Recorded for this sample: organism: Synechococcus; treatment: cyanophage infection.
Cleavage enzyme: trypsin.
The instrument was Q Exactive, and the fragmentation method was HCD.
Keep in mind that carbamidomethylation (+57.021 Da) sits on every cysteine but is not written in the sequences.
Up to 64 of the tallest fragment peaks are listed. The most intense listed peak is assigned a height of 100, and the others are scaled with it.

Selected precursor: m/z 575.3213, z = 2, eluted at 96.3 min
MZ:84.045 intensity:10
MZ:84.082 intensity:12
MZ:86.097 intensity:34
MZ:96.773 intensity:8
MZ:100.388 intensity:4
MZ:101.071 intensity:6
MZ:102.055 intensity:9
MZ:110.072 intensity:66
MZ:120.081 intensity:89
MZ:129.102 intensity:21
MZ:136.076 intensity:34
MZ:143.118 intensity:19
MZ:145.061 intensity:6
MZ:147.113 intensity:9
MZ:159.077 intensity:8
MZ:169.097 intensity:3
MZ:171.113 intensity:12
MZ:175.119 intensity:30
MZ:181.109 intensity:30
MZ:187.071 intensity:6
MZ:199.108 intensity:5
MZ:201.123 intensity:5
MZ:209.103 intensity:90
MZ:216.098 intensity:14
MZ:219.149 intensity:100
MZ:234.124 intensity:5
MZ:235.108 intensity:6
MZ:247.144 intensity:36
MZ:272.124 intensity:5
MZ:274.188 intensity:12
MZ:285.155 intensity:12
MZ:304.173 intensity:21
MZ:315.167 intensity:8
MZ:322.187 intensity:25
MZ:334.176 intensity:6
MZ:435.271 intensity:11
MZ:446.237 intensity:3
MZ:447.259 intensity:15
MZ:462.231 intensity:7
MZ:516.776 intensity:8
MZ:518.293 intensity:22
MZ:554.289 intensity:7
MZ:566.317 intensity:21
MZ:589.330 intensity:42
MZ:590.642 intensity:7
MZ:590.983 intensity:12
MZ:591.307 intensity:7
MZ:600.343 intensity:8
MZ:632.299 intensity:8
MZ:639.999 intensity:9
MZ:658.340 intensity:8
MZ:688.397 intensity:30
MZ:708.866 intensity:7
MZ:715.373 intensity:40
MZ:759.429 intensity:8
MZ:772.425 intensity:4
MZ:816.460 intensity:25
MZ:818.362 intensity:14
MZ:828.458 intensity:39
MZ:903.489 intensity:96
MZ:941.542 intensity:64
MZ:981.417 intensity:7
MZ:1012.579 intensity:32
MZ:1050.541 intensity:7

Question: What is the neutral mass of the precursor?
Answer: Taking the proton mass 1.00728 off the m/z and then multiplying by 2 gives 1148.628 Da.

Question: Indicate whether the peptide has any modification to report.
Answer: The answer is no.

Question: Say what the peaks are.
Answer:
147.113: y1 +K
447.259: y5
518.293: y6 +A
589.330: y7 +A
688.397: y8 +V
759.429: y9 +A
816.460: y10 +G
903.489: y11 +S
247.144: b2 +VF
334.176: b3 +S
462.231: b5 +GA
129.102: y1-H2O
516.776: y12-H2O^2
219.149: a2
566.317: precursor-H2O^2
216.098: int(SGA)
315.167: int(SGAV)
84.082: imm. K-NH3
120.081: imm. F

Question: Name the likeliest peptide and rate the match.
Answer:
1) VFSGAVAAGGSVK 0.99

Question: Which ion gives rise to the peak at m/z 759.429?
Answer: m/z 759.429 is labelled y9, which refers to the last 9 residues (AVAAGGSVK), charge 1+.